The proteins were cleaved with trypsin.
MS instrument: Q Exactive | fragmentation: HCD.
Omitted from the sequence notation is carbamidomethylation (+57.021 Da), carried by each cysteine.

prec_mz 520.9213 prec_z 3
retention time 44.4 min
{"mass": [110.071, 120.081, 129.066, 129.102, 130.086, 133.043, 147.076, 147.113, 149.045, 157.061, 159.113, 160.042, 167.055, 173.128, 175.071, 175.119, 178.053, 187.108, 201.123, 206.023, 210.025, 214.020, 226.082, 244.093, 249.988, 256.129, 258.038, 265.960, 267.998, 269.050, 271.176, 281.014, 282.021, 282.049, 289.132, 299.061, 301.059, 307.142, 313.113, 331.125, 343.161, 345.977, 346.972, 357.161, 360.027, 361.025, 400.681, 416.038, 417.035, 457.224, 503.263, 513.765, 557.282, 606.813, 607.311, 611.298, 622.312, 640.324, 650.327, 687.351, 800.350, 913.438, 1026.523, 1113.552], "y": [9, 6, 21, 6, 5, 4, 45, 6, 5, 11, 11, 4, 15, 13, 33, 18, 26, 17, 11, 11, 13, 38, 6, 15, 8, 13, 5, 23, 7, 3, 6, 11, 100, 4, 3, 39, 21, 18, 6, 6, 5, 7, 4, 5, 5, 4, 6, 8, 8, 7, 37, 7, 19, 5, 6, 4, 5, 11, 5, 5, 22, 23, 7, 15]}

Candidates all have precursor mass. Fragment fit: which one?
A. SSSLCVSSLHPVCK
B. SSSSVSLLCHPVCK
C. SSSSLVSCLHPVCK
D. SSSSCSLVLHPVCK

Answer: B
Compare the matched b and y ions: 8 for A, 15 for B, 9 for C and 7 for D.

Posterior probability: 99%
Matched peaks: {"147.113": "y1", "307.142": "y2", "503.263": "y4", "640.324": "y5", "800.350": "y6", "400.681": "y6^2+", "913.438": "y7", "457.224": "y7^2+", "1026.523": "y8", "513.765": "y8^2+", "1113.552": "y9", "557.282": "y9^2+", "606.813": "y10^2+", "650.327": "y11^2+", "175.071": "b2", "129.102": "y1-H2O", "130.086": "y1-NH3", "289.132": "y2-H2O", "157.061": "b2-H2O", "244.093": "b3-H2O", "331.125": "b4-H2O", "147.076": "a2", "357.161": "PVC internal", "110.071": "imm(H)", "133.043": "imm(C(cam))", "607.311": "y10^2+ 13C"}